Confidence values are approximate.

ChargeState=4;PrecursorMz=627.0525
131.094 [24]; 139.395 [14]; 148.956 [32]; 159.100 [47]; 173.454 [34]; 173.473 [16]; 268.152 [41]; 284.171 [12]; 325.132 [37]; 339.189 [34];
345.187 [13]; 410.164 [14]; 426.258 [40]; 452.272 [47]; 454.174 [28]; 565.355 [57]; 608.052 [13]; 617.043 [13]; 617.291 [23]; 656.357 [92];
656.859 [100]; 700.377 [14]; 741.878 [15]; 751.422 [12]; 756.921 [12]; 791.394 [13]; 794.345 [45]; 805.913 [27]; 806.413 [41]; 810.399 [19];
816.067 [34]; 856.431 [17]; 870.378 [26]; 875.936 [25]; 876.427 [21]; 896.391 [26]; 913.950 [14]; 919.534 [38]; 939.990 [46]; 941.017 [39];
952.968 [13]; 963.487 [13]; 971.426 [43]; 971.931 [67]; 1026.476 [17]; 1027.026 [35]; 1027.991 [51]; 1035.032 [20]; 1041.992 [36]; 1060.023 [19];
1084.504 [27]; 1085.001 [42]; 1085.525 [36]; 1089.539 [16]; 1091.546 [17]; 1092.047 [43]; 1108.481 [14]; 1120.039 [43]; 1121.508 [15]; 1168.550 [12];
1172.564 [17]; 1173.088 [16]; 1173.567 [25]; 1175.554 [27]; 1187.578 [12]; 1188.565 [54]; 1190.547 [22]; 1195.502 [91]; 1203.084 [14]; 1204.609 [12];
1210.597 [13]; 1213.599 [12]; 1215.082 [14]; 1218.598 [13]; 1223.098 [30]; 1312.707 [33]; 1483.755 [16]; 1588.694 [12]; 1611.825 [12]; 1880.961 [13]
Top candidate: FC(cam)EQVNTDPSGPTHAPWLLAHK (0.99)
PTMs: carbamidomethylation on C2 | Chemical formula: C112H165N31O33S | Cleavages seen: 12 of 21 | Protein match: ADP-ribosylation factor-binding protein GGA2 (Gga2, Q6P5E6) | Organism: Mus musculus | Observed mass: 2504.181 Da
Explained peaks: 284.171 (y2), 131.094 (z1), 268.152 (z2), 339.189 (z3), 452.272 (z4), 565.355 (z5), 919.534 (z8), 656.357 (z12++), 805.913 (z15++), 856.431 (z16++), 1027.026 (z19++), 1091.546 (z20++), 325.132 (c2), 454.174 (c3), 896.391 (c7), 1108.481 (c9), 1195.502 (c10), 794.345 (c14++), 971.426 (c17++), 1084.504 (c19++), 1120.039 (c20++), 1188.565 (c21++), 1312.707 (z12+H), 1611.825 (z15+H), 656.859 (z12++ iso1), 806.413 (z15++ iso1), 971.931 (c17++ iso1), 1085.001 (c19++ iso1)

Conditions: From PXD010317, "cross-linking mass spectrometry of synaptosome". The material is from Mus musculus. Conditions of this sample: run type: fraction series; strain: C57BL/6; material: hippocampus; extract: synaptosome fraction; treatment: DSSO cross-linking; fraction: SCX fraction 17. The digest was prepared with trypsin. These are ETD spectra acquired on LTQ Orbitrap Elite.